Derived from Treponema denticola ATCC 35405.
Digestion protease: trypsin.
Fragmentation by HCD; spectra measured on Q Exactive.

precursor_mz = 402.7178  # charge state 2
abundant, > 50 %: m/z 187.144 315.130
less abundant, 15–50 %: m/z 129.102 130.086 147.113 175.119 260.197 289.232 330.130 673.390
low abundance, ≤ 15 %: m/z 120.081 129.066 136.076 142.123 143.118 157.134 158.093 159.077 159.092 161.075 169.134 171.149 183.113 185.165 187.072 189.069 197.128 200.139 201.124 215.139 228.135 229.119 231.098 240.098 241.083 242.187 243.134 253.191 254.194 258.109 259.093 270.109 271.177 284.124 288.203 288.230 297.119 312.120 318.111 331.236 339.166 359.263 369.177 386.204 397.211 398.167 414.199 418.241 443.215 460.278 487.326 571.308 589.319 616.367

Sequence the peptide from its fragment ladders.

The 2+ precursor ion, m/z 402.7178, has neutral mass 803.421 Da.

Reading from the C-terminal end, the y series starts at water plus a proton (19.018):
y1 147.113: +128.095 = K
y2 260.197: +113.084 = L/I
y3 359.263: +99.066 = V
y4 487.326: +128.063 = Q
y5 616.367: +129.041 = E
y6 673.390: +57.023 = G
From the last y ion up to MH+: 131.04 = M

Series: b; read from: N-terminus; start: a proton (1.007):
b2 189.069: +188.062 = possibly G + M, or S + T (order not shown)
b3 318.111: +129.042 = E

Match: MGEQVLK, calculated mass 803.421 Da. The mass differences alone cannot distinguish L from I.

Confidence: firm, 99%
Ion assignments: 129.102 = y1-18, 130.086 = y1-17, 147.113 = y1, 161.075 = a2, 189.069 = b2, 242.187 = y2-18, 260.197 = y2, 318.111 = b3, 359.263 = y3, 487.326 = y4, 616.367 = y5, 673.390 = y6